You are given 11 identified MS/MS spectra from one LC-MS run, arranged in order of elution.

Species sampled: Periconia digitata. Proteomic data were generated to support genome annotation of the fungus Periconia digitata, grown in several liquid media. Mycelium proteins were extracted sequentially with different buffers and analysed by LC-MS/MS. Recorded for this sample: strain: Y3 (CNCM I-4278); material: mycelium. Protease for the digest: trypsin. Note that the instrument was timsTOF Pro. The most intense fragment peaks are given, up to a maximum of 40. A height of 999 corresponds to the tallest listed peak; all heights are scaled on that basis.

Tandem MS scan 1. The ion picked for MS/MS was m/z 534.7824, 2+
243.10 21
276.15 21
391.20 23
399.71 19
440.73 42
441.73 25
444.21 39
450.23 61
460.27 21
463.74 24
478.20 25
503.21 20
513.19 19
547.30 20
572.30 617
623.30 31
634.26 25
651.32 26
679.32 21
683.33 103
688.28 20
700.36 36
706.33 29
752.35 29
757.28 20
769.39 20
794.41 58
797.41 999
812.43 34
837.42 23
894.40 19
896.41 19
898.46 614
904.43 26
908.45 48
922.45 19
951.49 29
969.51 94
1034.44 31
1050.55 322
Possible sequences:
1. VATPQPGAAEK (99%)
Mass error: -10.2 ppm; Intensity explained: 70%; Species: Periconia digitata; Precursor neutral mass: 1067.550 Da
Ion assignments: [(276.15, "y2"), (440.73, "y9-H2O++"), (572.30, "y6"), (683.33, "y7-NH3"), (700.36, "y7"), (797.41, "y8"), (898.46, "y9"), (922.45, "b10"), (951.49, "y10-H2O"), (969.51, "y10")]

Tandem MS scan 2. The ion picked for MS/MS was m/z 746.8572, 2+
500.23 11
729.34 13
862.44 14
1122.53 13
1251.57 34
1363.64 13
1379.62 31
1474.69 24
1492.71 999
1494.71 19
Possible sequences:
1. IQEEMTKDELEK (90%)
Mass error: -8.6 ppm; Intensity explained: 94%; Species: Periconia digitata; Precursor neutral mass: 1491.700 Da
Ion assignments: [(500.23, "b4"), (862.44, "y7"), (1122.53, "y9"), (1251.57, "y10"), (1379.62, "y11"), (1492.71, "precursor")]

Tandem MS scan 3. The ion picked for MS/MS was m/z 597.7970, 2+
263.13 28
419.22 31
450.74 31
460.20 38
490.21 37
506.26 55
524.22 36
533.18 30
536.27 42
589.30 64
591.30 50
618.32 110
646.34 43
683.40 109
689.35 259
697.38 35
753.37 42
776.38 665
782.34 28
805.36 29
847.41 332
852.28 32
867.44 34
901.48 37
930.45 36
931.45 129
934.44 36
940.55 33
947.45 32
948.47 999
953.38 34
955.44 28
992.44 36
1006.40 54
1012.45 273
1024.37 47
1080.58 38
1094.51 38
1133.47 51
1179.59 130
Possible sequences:
1. FVTASADQTVR (90%)
Mass error: -20.6 ppm; Intensity explained: 54%; Species: Periconia digitata; Precursor neutral mass: 1193.579 Da
Ion assignments: [(506.26, "b5"), (618.32, "y5"), (689.35, "y6"), (776.38, "y7"), (930.45, "y9-H2O"), (931.45, "y9-NH3"), (948.47, "y9")]

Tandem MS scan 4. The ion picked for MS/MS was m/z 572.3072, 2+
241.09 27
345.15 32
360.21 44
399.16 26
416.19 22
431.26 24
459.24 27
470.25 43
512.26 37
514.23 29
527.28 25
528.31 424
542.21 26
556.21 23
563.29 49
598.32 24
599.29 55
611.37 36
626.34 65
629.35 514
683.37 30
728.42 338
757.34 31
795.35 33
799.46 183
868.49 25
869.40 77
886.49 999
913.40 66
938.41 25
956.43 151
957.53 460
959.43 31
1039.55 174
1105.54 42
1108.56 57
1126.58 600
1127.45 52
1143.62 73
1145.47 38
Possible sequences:
1. WASAVTPAVGGK (99%)
Mass error: -7.5 ppm; Intensity explained: 61%; Species: Periconia digitata; Precursor neutral mass: 1142.600 Da
Ion assignments: [(345.15, "b3"), (416.19, "b4"), (431.26, "y5"), (528.31, "y6"), (563.29, "precursor-H2O++"), (629.35, "y7"), (728.42, "y8"), (799.46, "y9"), (868.49, "y10-H2O"), (886.49, "y10"), (957.53, "y11")]

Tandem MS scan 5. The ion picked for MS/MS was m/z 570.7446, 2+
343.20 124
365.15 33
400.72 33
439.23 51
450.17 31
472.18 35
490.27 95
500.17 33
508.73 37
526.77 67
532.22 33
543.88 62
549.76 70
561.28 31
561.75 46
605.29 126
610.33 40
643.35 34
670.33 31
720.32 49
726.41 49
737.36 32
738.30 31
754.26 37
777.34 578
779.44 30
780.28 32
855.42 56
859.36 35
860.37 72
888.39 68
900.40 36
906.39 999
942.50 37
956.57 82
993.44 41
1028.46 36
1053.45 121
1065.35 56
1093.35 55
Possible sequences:
1. SFEGDDFPAR (99%)
Mass error: -12.0 ppm; Intensity explained: 63%; Species: Periconia digitata; Precursor neutral mass: 1139.475 Da
Ion assignments: [(343.20, "y3"), (490.27, "y4"), (561.75, "precursor-H2O++"), (605.29, "y5"), (720.32, "y6"), (777.34, "y7"), (780.28, "b7-H2O"), (888.39, "y8-H2O"), (906.39, "y8"), (1053.45, "y9")]

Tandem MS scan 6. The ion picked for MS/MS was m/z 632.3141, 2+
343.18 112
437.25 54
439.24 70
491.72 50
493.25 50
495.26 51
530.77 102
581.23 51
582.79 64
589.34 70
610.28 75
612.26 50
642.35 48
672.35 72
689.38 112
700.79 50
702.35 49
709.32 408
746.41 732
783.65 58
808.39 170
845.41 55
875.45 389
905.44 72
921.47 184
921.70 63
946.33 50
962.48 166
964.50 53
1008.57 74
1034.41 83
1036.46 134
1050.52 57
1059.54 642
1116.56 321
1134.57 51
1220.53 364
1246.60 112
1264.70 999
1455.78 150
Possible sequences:
1. VNELVSEGNFR (99%)
Mass error: -9.4 ppm; Intensity explained: 15%; Species: Periconia digitata; Precursor neutral mass: 1262.614 Da
Ion assignments: [(493.25, "y4"), (582.79, "y10++"), (642.35, "b6"), (709.32, "y6"), (808.39, "y7"), (921.47, "y8"), (1050.52, "y9")]

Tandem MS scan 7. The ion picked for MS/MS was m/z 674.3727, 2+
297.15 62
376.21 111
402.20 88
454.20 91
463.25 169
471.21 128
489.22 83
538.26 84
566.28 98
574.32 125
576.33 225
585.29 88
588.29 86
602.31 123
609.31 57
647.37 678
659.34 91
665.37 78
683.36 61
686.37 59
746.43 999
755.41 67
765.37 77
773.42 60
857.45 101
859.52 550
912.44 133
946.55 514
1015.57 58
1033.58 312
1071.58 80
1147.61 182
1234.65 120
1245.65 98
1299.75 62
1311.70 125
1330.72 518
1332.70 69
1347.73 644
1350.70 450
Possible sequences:
1. LSNSSLVAISAGTK (99%)
Mass error: -7.2 ppm; Intensity explained: 68%; Species: Periconia digitata; Precursor neutral mass: 1346.731 Da
Ion assignments: [(297.15, "b3-H2O"), (402.20, "b4"), (463.25, "y5"), (471.21, "b5-H2O"), (489.22, "b5"), (574.32, "y12++"), (576.33, "y6"), (585.29, "b6-NH3"), (602.31, "b6"), (647.37, "y7"), (665.37, "precursor-H2O++"), (683.36, "b7-H2O"), (746.43, "y8"), (859.52, "y9"), (946.55, "y10"), (1015.57, "y11-H2O"), (1033.58, "y11"), (1147.61, "y12"), (1234.65, "y13"), (1347.73, "precursor")]

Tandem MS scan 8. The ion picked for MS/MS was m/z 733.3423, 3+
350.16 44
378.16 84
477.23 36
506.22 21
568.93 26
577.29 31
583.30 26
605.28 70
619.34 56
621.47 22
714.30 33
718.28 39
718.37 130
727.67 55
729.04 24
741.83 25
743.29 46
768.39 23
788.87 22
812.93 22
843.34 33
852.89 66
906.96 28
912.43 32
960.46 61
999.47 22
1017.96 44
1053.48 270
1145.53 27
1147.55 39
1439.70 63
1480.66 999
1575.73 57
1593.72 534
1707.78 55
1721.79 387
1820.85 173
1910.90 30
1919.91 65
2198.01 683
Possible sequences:
1. YDVVQIPSNEPIEDDHAEK (90%)
Mass error: -5.7 ppm; Intensity explained: 87%; Species: Periconia digitata; Precursor neutral mass: 2197.005 Da
Ion assignments: [(350.16, "a3"), (378.16, "b3"), (477.23, "b4"), (577.29, "a5"), (605.28, "b5"), (714.30, "y6"), (718.37, "b6"), (727.67, "precursor-NH3+++"), (843.34, "y7"), (852.89, "y15-NH3++"), (960.46, "y17++"), (999.47, "b9-NH3"), (1017.96, "y18++"), (1053.48, "y9"), (1145.53, "b10"), (1480.66, "y13"), (1575.73, "y14-H2O"), (1593.72, "y14"), (1721.79, "y15"), (1820.85, "y16"), (1919.91, "y17"), (2198.01, "precursor")]

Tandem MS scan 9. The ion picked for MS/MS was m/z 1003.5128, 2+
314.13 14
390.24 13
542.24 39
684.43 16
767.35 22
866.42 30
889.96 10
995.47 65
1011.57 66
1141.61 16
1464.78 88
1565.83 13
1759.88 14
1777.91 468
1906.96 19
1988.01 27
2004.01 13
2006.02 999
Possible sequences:
1. VEPDTPQVEPETPVVELK (90%)
Mass error: -7.2 ppm; Intensity explained: 96%; Species: Periconia digitata; Precursor neutral mass: 2005.011 Da
Ion assignments: [(314.13, "PDT internal"), (542.24, "b5"), (684.43, "y6"), (767.35, "b7"), (866.42, "b8"), (995.47, "b9"), (1011.57, "y9"), (1464.78, "y13"), (1565.83, "y14"), (1759.88, "y16-H2O"), (1777.91, "y16"), (1906.96, "y17"), (2006.02, "precursor")]

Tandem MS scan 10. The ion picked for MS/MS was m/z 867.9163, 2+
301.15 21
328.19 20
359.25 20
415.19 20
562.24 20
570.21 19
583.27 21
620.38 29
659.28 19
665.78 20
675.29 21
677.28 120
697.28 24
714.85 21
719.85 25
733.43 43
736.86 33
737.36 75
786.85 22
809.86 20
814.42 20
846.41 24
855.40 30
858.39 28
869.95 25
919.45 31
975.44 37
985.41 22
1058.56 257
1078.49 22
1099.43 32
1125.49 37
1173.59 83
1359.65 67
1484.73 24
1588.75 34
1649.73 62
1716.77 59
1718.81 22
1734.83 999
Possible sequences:
1. FDLGEDPNNNPYIVK (90%)
Mass error: -4.6 ppm; Intensity explained: 68%; Species: Periconia digitata; Precursor neutral mass: 1733.818 Da
Ion assignments: [(415.19, "b4-H2O"), (562.24, "b5"), (677.28, "b6"), (733.43, "y6"), (736.86, "y13++"), (1058.56, "y9"), (1099.43, "b10-NH3"), (1173.59, "y10"), (1359.65, "y12"), (1588.75, "b14"), (1734.83, "precursor")]

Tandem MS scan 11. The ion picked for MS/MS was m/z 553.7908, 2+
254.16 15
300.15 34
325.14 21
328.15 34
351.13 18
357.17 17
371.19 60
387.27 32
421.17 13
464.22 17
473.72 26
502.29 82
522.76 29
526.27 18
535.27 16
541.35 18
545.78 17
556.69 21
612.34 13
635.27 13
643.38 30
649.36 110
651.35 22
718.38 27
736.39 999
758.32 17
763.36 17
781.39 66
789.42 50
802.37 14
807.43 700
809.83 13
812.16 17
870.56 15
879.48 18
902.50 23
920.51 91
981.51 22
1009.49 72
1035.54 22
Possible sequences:
1. ADLASFDVLR (99%)
Mass error: -8.8 ppm; Intensity explained: 78%; Species: Periconia digitata; Precursor neutral mass: 1105.567 Da
Ion assignments: [(300.15, "b3"), (371.19, "b4"), (387.27, "y3"), (421.17, "ASFD internal"), (502.29, "y4"), (649.36, "y5"), (718.38, "y6-H2O"), (736.39, "y6"), (789.42, "y7-H2O"), (807.43, "y7"), (902.50, "y8-H2O"), (920.51, "y8"), (1035.54, "y9")]